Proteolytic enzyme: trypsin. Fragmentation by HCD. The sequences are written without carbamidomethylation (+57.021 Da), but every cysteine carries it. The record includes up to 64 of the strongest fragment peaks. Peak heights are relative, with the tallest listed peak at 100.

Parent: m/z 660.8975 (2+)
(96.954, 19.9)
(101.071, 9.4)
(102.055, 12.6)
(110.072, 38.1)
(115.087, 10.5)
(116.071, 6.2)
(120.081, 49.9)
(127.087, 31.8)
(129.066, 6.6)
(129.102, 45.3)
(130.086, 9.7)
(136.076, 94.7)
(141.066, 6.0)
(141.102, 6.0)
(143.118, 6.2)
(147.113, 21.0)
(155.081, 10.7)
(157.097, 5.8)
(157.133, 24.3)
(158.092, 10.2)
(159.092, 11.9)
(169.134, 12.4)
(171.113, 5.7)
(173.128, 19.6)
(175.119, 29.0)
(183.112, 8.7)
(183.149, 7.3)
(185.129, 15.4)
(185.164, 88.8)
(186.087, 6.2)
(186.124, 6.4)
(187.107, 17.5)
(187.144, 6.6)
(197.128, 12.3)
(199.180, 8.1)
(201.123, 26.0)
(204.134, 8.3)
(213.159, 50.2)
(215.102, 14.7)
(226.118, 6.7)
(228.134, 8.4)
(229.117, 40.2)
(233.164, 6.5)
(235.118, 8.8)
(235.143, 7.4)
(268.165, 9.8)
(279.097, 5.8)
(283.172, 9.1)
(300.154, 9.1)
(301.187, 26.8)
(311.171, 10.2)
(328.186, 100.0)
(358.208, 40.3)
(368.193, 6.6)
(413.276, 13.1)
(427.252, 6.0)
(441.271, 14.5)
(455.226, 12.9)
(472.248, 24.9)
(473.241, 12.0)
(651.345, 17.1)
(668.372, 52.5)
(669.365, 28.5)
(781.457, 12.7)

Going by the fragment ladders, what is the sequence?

The precursor has m/z 660.8975 and charge 2+, which gives a neutral mass of 1319.780 Da.

y series, C-terminal end first, starting from the mass of water plus a proton (19.018):
y1 147.113: +128.095 = K
y2 204.134: +57.021 = G
y3 301.187: +97.053 = P
y4 358.208: +57.021 = G
y5 472.248: +114.040 = N
y7 668.372: +196.124 = a gap (could be P + V, in either order)
y8 781.457: +113.085 = L/I
Difference between MH+ and the last y ion: 539.33 = a gap of unknown composition

b-ion series, N-terminus onward, starting at 1.007 (a proton):
b2 213.159: +212.152 = a gap (could be L/I + V, in either order)
b3 328.186: +115.027 = D
b4 441.271: +113.085 = L/I

b 441.271 plus y 781.457 differs from the neutral mass plus two protons by 99.07 = V

The steps fix [gap 212.152]DLVL[gap 196.124]NGPGK, where a mass stands for residues that they leave open. L = Leu or Ile.

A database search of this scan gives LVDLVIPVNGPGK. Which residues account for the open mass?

- LV: calculated 212.152, observed 212.152
- PV: calculated 196.121, observed 196.124
Calculated mass 1319.781 Da; observed 1319.780 Da.

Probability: 99%
Assigned peaks:
m/z 129.102: y1-18
m/z 130.086: y1-17
m/z 147.113: y1
m/z 185.164: a2
m/z 186.124: y2-18
m/z 187.107: y2-17
m/z 204.134: y2
m/z 213.159: b2
m/z 301.187: y3
m/z 311.171: internal PVN
m/z 328.186: b3
m/z 358.208: y4
m/z 368.193: internal PVNG
m/z 413.276: a4
m/z 427.252: internal VDLV
m/z 441.271: b4
m/z 455.226: y5-17
m/z 472.248: y5
m/z 651.345: y7-17
m/z 668.372: y7
m/z 781.457: y8